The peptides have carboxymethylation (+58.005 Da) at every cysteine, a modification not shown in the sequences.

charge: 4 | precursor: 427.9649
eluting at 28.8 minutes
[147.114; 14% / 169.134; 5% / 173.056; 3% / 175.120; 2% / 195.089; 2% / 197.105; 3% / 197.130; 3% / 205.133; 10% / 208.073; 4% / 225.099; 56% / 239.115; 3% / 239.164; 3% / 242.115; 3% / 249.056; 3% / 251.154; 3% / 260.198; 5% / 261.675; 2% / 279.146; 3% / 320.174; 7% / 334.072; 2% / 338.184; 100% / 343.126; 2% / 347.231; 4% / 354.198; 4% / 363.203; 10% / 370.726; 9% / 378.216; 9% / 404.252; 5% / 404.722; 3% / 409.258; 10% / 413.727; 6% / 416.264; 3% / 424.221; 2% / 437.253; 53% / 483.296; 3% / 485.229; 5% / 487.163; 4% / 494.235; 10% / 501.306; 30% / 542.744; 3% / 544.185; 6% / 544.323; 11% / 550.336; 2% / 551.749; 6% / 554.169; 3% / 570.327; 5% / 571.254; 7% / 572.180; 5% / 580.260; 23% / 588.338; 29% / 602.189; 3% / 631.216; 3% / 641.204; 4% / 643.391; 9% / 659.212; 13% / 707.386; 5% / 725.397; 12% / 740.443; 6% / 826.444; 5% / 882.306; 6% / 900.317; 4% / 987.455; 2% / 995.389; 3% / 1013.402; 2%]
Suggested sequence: SHLVLGDCTHSPGSLK (prob. 99%)
Molecular formula: C72H117N21O25S
Intensity explained: 76%
From protein: BPI fold-containing family A member 1 (BPIFA1, Q5XW65)
Position in protein: 166-181
Observed mass: 1707.830 Da
Explained peaks:
- 147.114: y1
- 173.056: internal GD
- 197.105: a2
- 225.099: b2
- 239.115: internal TH
- 242.115: internal SPG
- 251.154: y5++
- 260.198: y2
- 320.174: b3-H2O
- 334.072: internal GDC
- 338.184: b3
- 347.231: y3
- 354.198: y7-H2O++
- 363.203: y7++
- 404.252: y4
- 404.722: y8-H2O++
- 409.258: a4
- 413.727: y8++
- 437.253: b4
- 483.296: y5-H2O
- 485.229: y9-H2O++
- 487.163: internal CTHS
- 494.235: y9++
- 501.306: y5
- 542.744: y10-H2O++
- 550.336: b5
- 551.749: y10++
- 570.327: y6-H2O
- 571.254: y11-H2O++
- 580.260: y11++
- 588.338: y6
- 707.386: y7-H2O
- 725.397: y7
- 826.444: y8
- 987.455: y9

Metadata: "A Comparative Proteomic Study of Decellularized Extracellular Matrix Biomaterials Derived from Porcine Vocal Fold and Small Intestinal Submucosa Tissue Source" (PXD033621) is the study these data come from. Species: Sus scrofa. Sample details: material: vocal fold; treatment: decellularized. Enzymatic digestion was performed using trypsin. The mass spectrometer used for acquisition was Orbitrap Fusion.